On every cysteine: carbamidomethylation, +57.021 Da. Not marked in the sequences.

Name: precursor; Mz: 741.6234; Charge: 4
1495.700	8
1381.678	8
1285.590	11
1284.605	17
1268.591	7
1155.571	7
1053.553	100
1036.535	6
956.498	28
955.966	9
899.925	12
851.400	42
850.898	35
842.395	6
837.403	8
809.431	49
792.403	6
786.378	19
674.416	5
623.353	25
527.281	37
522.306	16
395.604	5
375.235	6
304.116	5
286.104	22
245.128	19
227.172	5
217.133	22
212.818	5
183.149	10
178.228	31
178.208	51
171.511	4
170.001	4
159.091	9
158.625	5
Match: DSTLGGK(gg)AFHITNDEPIPFWTFLSR [90%]
Formula: C136H199N35O40
Mass error: +1.1 ppm
Neutral mass: 2962.464 Da
Stretches of unproven order: D1-T3, L4-D14, P16-I17, L23-R25
Annotated peaks:
  375.235 y3+
  522.306 y4+
  623.353 y5+
  809.431 y6+
  956.498 y7+
  1053.553 y8+
  527.281 y8++
  304.116 b3+
  786.378 b14++
  850.898 b15++
  955.966 b17++
  792.403 y6-NH3+
  1036.535 y8-NH3+
  286.104 b3-H2O+
  217.133 int(PF-CO)
  245.128 int(PF)
  159.091 imm W
  851.400 b15++ isotope

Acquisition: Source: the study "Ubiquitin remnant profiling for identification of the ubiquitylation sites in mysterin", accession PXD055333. The sample originates from Homo sapiens. Experimental condition: strain: HEK293T; material: cells; genotype: mysterin RING finger mutant (H4014N) overexpression; extract: K-ε-GG ubiquitin remnant peptide enrichment. The sample was digested using trypsin. Spectra were acquired by HCD fragmentation; the instrument was Orbitrap Fusion Lumos.